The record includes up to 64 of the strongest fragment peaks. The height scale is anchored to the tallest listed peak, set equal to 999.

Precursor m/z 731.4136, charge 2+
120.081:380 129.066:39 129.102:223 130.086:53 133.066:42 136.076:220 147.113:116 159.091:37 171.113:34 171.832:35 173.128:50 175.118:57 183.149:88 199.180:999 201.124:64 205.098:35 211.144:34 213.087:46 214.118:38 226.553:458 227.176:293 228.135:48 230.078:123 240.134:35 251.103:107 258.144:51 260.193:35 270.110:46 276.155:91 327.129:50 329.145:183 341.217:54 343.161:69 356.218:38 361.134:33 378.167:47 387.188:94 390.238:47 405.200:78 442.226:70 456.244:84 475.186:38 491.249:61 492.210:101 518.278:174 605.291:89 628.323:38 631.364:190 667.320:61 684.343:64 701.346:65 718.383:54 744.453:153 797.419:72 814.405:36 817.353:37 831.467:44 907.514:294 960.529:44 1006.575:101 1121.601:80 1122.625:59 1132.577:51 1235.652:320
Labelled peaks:
| m/z | ion |
|---|---|
| 147.113 | y(1) +K |
| 276.155 | y(2) +E |
| 405.200 | y(3) +E |
| 518.278 | y(4) +L |
| 631.364 | y(5) +L |
| 744.453 | y(6) +I |
| 907.514 | y(7) +Y |
| 1006.575 | y(8) +V |
| 1121.601 | y(9) +D |
| 1235.652 | y(10) +N |
| 227.176 | b(2) +LI |
| 341.217 | b(3) +N |
| 456.244 | b(4) +D |
| 718.383 | b(6) +VY |
| 831.467 | b(7) +I |
| 129.102 | y(1)-H2O |
| 130.086 | y(1)-NH3 |
| 258.144 | y(2)-H2O |
| 387.188 | y(3)-H2O |
| 701.346 | b(6)-NH3 |
| 199.180 | a(2) |
| 228.135 | IN internal |
| 230.078 | ND internal |
| 329.145 | NDV internal |
| 343.161 | IND internal |
| 356.218 | LLE internal |
| 378.167 | DVY internal |
| 390.238 | YIL internal |
| 491.249 | DVYI internal |
| 492.210 | NDVY internal |
| 136.076 | imm(Y) |
Candidate sequences:
1. LINDVYILLEEK	very strong
Modified residues: none | Chemical formula: C68H112N14O21 | Error: +0.0 ppm | Share of listed intensity explained: 65% | Cleavages seen: 10 of 11 | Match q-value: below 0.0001 | Protein match: histidine kinase (Ferpe_1515, H9UDJ0) | Position in protein: 764-775 | Taxon: Fervidobacterium pennivorans | Order not shown by the fragments: none

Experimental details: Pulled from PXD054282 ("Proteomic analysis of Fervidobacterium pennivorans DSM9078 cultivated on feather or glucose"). Species sampled: Fervidobacterium pennivorans DSM 9078. Experimental condition: strain: DSM 9078; genome: CP003260. Cleavage enzyme: trypsin. Data were collected on Orbitrap Exploris 480.